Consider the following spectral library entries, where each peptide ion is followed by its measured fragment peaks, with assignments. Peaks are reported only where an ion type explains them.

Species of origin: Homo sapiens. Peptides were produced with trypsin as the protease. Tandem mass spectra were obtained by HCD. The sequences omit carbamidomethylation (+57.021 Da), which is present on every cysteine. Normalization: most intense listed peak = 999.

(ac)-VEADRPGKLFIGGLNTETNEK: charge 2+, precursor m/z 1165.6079
129.10:257 <y1-H2O>
130.09:134 <y1-NH3>
142.09:133 <b1>
147.11:298 <y1>
216.10:275 <internal NT>
243.13:244 <a2>
258.14:291 <y2-H2O>
271.13:211 <b2>
276.16:293 <y2>
283.18:109 <internal PGK>
327.13:118 <internal NTE-H2O>
345.14:170 <internal NTE>
373.17:248 <y3-NH3>
390.20:590 <y3>
474.22:160 <y4-NH3>
491.25:999 <y4>
585.30:119 <a5>
613.29:902 <b5>
620.29:281 <y5>
721.34:263 <y6>
767.37:110 <b7>
835.38:241 <y7>
895.46:274 <b8>
937.51:304 <y17^2>
980.55:135 <a9>
1008.55:215 <b9>
1028.03:114 <b19^2>
1028.53:176 <b19^2+i>
1062.51:338 <y10>
1127.62:167 <a10>
1155.61:246 <b10>
1156.61:367 <prec-H2O^2>
1157.10:619 <prec-NH3^2>
1175.59:116 <y11>
1240.71:420 <a11>
1268.70:352 <b11>
1325.72:135 <b12>
1467.83:175 <a14>
1495.83:139 <b14>
1496.83:148 <b14+i>
1609.87:139 <b15>
1839.96:122 <b17>
How sure: 99%

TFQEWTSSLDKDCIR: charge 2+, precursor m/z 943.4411
101.07:664 <Q immonium>
120.08:280 <F immonium>
159.09:112 <W immonium>
175.12:401 <y1>
221.13:999 <a2>
230.11:205 <internal QE-CO>
240.10:222 <internal QE-H2O>
249.12:305 <b2>
258.11:665 <internal QE>
276.13:278 <internal FQ>
288.20:84 <y2>
377.18:271 <b3>
405.18:100 <internal FQE>
444.19:71 <internal QEW>
448.23:477 <y3>
506.23:205 <b4>
563.26:109 <y4>
690.83:60 <y11^2>
691.36:918 <y5>
806.38:322 <y6>
919.47:107 <y7>
1006.50:323 <y8>
1093.52:640 <y9>
1194.58:828 <y10>
1380.67:387 <y11>
1509.69:188 <y12>
How sure: 99%

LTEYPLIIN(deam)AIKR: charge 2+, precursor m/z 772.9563
102.06:146 <E immonium>
136.08:308 <Y immonium>
175.12:402 <y1>
183.15:205 <internal PL-CO>
187.14:157 <a2>
197.13:638 <b2-H2O>
211.14:304 <internal PL>
213.09:53 <internal TE-H2O>
215.14:306 <b2>
231.10:134 <internal TE>
261.12:113 <internal YP>
303.21:46 <y2>
324.23:145 <internal PLI>
326.17:616 <b3-H2O>
344.18:153 <b3>
394.16:56 <internal TEY>
416.30:46 <y3>
487.34:825 <y4>
519.84:153 <y9^2>
601.38:43 <y10^2>
602.36:520 <y5>
715.44:432 <y6>
828.54:235 <y7>
941.61:153 <y8>
1038.67:999 <y9>
1201.74:59 <y10>
How sure: 99%

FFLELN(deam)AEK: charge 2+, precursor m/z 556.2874
102.06:26 <E immonium>
120.08:999 <F immonium>
129.10:93 <y1-H2O>
130.09:60 <y1-NH3>
147.11:102 <y1>
187.07:23 <internal N(deam)A>
201.09:22 <internal AE>
201.12:27 <internal LN(deam)-CO>
215.14:58 <internal LE-CO>
225.12:20 <internal LE-H2O>
229.12:34 <internal LN(deam)>
243.13:86 <internal LE>
258.14:48 <y2-H2O>
267.15:337 <a2>
295.14:77 <b2>
300.16:42 <internal LN(deam)A>
347.19:92 <y3>
390.20:21 <internal FLE>
429.20:44 <internal ELN(deam)A>
462.22:68 <y4>
471.25:21 <internal LELN(deam)>
575.30:93 <y5>
686.33:27 <y6-H2O>
704.35:83 <y6>
817.43:125 <y7>
964.50:22 <y8>
How sure: 99%